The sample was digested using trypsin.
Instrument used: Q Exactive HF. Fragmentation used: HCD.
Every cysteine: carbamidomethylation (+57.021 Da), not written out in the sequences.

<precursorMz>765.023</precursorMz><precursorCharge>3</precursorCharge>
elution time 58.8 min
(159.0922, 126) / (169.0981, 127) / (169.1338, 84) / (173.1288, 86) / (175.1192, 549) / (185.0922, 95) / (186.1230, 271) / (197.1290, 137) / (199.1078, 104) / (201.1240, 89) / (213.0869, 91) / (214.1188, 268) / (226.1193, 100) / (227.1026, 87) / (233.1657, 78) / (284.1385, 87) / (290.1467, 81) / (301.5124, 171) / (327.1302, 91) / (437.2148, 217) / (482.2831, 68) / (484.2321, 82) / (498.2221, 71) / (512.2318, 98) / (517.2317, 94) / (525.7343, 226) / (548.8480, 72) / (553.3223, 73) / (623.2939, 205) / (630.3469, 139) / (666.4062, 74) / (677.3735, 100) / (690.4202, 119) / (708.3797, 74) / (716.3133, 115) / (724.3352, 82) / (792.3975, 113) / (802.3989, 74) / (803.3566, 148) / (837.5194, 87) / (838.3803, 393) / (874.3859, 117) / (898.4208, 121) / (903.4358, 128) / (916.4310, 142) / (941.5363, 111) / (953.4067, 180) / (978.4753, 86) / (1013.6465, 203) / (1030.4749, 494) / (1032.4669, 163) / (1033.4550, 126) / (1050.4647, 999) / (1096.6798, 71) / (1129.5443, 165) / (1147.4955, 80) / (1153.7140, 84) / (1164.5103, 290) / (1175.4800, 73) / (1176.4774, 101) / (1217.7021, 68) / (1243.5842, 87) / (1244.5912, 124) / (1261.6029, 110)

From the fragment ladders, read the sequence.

With a charge of 3+, the precursor at m/z 765.023 amounts to 2292.047 Da as a neutral molecule.

Starting from water plus a proton (19.018), the y series reads from the C-terminus:
y1 175.1192: +156.1014 = R
y2 290.1467: +115.0275 = D
y3 437.2148: +147.0681 = F
y4 623.2939: +186.0791 = W
y5 724.3352: +101.0413 = T
y6 838.3803: +114.0451 = N
y7 953.4067: +115.0264 = D
y8 1050.4647: +97.0580 = P
y9 1164.5103: +114.0456 = N
Spacing between the final y ion and MH+: 1128.54 = an unresolved gap

From the N-terminus, the b series, with one proton (1.007) as its origin:
b? 512.2318: +511.2245 = an unresolved gap
b? 716.3133: +204.0815 = a mass that would fit F + G
b? 803.3566: +87.0433 = S
b? 916.4310: +113.0744 = L/I
b? 1030.4749: +114.0439 = N
b? 1129.5443: +99.0694 = V
b? 1243.5842: +114.0399 = N

So far the sequence reads {511.2245}{204.0815}SLNVNPDNTWFDR, with masses in place of the unread parts. Each L may be isoleucine.

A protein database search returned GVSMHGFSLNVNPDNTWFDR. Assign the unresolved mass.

511.2245 Da is GVSMH, whose residues add up to 511.221.
204.0815 Da is GF, whose residues add up to 204.090.
Total: 2292.038 Da calculated, 2292.047 Da from the precursor.

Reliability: 99%
Peak identities: 175.1192 is y1, 290.1467 is y2, 437.2148 is y3, 623.2939 is y4, 724.3352 is y5, 838.3803 is y6, 953.4067 is y7, 1050.4647 is y8, 525.7343 is y8²⁺, 1164.5103 is y9, 512.2318 is b5, 716.3133 is b7, 803.3566 is b8, 916.4310 is b9, 1030.4749 is b10, 1129.5443 is b11, 1243.5842 is b12, 1032.4669 is y8-H2O, 1147.4955 is y9-NH3, 226.1193 is b3-H2O, 898.4208 is b9-H2O, 484.2321 is a5, 173.1288 is SL-CO internal, 185.0922 is PD-CO internal, 186.1230 is NV-CO internal, 201.1240 is SL internal, 213.0869 is PD internal, 214.1188 is NV internal, 327.1302 is NPD internal, 159.0922 is immonium W, 1244.5912 is b12 iso1